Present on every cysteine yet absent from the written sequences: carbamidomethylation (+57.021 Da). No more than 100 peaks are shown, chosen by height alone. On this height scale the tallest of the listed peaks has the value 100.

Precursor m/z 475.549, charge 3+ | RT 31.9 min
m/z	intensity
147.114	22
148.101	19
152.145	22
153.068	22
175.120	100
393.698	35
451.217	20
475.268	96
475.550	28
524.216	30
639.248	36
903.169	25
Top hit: DRHDDYYRER
ID confidence: 90%
Mods: none
Theoretical neutral mass: 1423.6229 Da
Matched intensity: 55%
Source protein: Cleavage and polyadenylation specificity factor subunit 6 (CPSF6, Q16630)
Species: Homo sapiens
Annotated peaks:
y1	175.120
y5^2	393.698
y6^2	451.217
prec^3	475.550
b4	524.216
b5	639.248

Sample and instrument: Species of origin: Homo sapiens. Experimental condition: material: primary meningeal cells; extract: tryptic digest, total proteome. Proteolysis: trypsin. The instrument used was Q Exactive HF.